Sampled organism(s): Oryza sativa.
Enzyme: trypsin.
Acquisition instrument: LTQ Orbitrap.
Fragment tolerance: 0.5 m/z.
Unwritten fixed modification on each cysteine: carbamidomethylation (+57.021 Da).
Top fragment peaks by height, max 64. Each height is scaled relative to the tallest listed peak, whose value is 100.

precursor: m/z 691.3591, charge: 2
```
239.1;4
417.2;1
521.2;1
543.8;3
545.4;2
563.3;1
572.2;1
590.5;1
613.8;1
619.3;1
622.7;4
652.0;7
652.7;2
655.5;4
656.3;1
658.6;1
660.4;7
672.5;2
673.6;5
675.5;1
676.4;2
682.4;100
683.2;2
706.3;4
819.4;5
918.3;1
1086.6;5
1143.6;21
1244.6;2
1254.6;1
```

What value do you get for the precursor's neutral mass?
With 1.00728 as the proton mass, (m/z − 1.00728) × 2 = 1380.704 Da.

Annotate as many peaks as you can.
417.2 (y4) | 619.3 (y6 +MA) | 706.3 (y7 +S) | 819.4 (y8 +L) | 1086.6 (y11 +PGL) | 543.8 (y11^2) | 1143.6 (y12 +G) | 622.7 (y13^2 +T) | 239.1 (b2 +HT) | 563.3 (b6) | 676.4 (b7 +L) | 545.4 (b6-H2O) | 682.4 (precursor-H2O^2)

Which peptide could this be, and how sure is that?
HTGPGLLSMANAGR - 99%